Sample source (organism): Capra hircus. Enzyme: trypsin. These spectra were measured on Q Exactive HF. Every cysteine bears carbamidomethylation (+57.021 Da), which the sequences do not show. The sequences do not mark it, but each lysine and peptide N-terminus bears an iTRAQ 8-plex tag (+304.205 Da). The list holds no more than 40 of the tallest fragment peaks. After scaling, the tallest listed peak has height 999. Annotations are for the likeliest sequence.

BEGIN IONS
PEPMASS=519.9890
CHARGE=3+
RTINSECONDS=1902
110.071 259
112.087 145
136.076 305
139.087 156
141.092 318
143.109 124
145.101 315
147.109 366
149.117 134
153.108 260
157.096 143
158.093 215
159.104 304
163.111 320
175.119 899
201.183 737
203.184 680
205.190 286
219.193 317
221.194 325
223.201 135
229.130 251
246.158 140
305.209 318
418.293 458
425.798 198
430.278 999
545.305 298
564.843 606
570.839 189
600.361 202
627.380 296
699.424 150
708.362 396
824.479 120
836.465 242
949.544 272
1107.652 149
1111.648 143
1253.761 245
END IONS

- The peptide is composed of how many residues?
  Residues: 8.

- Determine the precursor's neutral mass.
  1556.945 Da; that is (m/z − 1.00728) times 3.

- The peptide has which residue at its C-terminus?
  Arginine (R)

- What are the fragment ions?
  - 112.087: immonium R-NH3
- 136.076: immonium Y
- 158.093: y1-NH3
- 175.119: y1
- 229.130: y2-NH3
- 246.158: y2
- 418.293: b1
- 425.798: b2^2
- 430.278: y4
- 545.305: y5
- 564.843: b4^2
- 570.839: y7^2
- 600.361: b5^2
- 708.362: y6
- 1111.648: b4-NH3

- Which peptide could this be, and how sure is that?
  1) IKYDAIAR: confident, 99%